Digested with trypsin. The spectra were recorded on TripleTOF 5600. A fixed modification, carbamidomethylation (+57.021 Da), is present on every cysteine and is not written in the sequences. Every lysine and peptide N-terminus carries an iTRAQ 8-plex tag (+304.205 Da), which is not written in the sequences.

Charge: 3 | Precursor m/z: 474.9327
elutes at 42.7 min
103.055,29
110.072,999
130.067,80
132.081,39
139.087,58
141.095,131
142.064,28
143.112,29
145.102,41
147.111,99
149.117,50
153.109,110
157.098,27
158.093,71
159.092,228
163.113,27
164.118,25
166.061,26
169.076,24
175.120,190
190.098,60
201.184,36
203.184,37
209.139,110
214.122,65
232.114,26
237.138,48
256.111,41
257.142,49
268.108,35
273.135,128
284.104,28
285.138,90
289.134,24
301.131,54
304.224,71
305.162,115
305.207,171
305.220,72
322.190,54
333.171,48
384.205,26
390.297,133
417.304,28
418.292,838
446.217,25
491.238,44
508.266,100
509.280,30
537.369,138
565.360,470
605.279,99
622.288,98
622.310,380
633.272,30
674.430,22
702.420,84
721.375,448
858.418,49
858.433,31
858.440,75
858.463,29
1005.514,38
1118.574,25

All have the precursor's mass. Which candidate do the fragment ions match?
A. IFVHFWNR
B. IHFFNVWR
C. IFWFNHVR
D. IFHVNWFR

IFHVNWFR, choice D.

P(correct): 0.99
Interpreted peaks:
Imm-H	110.072
b1	418.292
b2	565.360
y5	721.375
y4	622.310
Imm-W	159.092
y1	175.120
a2	537.369
a1	390.297
int. NW-CO	273.135
y2-NH3	305.162
y3	508.266
y4-NH3	605.279
b3	702.420
y6	858.440
y1-NH3	158.093
int. NW	301.131
y2	322.190
y3-NH3	491.238
y7	1005.514
int. FHV	384.205
a3	674.430